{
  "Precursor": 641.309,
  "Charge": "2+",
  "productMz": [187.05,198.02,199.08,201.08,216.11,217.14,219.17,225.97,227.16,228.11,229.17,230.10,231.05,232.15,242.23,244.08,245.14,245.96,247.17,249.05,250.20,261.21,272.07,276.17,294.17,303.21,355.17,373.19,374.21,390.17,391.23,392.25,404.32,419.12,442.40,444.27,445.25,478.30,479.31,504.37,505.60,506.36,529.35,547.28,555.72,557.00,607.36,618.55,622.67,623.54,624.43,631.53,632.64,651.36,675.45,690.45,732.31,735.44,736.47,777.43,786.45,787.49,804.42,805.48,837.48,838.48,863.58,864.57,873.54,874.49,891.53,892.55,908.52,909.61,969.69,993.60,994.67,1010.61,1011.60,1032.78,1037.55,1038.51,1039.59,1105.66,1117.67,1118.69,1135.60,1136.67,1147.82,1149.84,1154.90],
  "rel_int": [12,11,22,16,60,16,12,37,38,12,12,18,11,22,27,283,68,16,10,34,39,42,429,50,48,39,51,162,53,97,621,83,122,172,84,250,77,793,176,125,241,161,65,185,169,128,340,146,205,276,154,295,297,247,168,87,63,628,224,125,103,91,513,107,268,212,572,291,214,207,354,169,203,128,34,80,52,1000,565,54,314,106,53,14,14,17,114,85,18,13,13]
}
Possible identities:
* DGVFQQESPFK (confidence 99%)
Modifications: none | Molecular formula: C58H84N14O19 | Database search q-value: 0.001 | Observed mass: 1280.603 Da | Order not shown by the fragments: D1-V3
Explained peaks:
a3 244.08
b3 272.07
y2-H2O 276.17
y2 294.17
y3-H2O 373.19
y3 391.23
y3 iso1 392.25
b4 419.12
y4 478.30
y4 iso1 479.31
b5-H2O 529.35
b5 547.28
y5 607.36
prec-H2O^2+ 632.64
b6 675.45
y6 735.44
y6 iso1 736.47
b7-H2O 786.45
b7 804.42
b7 iso1 805.48
y7 863.58
y7 iso1 864.57
b8-H2O 873.54
b8 891.53
b8 iso1 892.55
y8-NH3 993.60
y8-NH3 iso1 994.67
y8 1010.61
y8 iso1 1011.60
b10 1135.60
b10 iso1 1136.67

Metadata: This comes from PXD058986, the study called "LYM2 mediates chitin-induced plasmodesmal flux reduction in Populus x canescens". Organism of origin: Populus tremula x Populus alba. Recorded for this sample: strain: INRA 717-1B4; material: leaf; extract: chitin bead affinity pull-down, SDS-PAGE gel slice in-gel tryptic digest. Enzyme: trypsin. Instrument: LTQ Orbitrap Velos. Fragment m/z values are accurate only to about 0.5.